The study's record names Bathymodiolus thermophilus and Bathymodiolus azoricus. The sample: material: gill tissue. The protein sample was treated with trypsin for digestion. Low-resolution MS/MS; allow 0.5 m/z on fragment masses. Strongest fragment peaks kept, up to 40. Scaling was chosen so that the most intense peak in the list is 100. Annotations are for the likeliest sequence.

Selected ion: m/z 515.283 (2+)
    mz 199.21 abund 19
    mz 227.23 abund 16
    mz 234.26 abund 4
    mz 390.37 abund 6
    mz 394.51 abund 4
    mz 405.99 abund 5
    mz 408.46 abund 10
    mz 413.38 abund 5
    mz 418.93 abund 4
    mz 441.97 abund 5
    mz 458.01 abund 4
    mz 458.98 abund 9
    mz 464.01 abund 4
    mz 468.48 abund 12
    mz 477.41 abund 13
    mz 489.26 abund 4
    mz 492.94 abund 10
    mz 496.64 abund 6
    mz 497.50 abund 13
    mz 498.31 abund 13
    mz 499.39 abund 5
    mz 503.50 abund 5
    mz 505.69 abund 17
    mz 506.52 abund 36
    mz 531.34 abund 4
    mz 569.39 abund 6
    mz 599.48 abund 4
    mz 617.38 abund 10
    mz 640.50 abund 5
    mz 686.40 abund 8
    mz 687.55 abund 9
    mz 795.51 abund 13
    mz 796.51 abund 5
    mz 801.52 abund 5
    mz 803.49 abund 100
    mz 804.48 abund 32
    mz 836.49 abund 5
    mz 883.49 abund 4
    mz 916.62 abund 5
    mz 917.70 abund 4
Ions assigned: 390.37 y3 +QDK, 503.50 y4 +I, 617.38 y5 +N, 803.49 y7 +GE, 916.62 y8 +L, 458.98 y8²⁺, 227.23 b2 +LL, 413.38 b4 +GE, 640.50 b6 +NI, 883.49 b8 +QD, 599.48 y5-H2O, 199.21 a2, 506.52 p-H2O²⁺, 804.48 y7 iso1, 917.70 y8 iso1
Plausible peptides:
1. LLGENIQDK, secure
Modifications: none
Chemical formula: C44H76N12O16
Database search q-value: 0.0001
Measured neutral mass: 1028.551 Da